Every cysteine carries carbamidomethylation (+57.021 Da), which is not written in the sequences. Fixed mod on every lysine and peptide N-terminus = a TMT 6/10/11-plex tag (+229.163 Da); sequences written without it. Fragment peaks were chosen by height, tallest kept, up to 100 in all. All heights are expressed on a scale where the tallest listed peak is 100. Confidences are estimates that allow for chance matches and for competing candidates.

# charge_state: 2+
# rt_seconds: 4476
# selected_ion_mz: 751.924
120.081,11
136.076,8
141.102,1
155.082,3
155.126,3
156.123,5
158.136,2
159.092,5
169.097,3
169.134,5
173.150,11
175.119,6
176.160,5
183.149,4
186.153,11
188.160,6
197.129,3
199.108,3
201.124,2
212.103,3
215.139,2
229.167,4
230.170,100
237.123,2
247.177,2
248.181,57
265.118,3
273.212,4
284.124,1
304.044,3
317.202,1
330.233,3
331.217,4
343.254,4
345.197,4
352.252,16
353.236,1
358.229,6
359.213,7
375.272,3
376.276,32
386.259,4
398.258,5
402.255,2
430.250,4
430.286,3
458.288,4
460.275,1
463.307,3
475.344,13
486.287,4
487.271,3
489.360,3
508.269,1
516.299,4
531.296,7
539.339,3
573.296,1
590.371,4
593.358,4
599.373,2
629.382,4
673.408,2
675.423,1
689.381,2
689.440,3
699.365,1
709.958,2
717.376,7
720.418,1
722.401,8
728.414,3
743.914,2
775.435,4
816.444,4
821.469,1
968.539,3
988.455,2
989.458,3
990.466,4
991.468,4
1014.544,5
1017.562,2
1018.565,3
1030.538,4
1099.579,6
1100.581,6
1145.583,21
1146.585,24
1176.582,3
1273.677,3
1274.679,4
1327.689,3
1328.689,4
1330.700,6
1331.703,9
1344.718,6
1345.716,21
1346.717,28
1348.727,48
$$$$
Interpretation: unassigned

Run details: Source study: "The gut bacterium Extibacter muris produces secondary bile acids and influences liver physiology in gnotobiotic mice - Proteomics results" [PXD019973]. The sample was taken from Mus musculus. Sample details: material: liver. The peptides come from proteins digested with trypsin. The mass spectrometer used for acquisition was Q Exactive HF.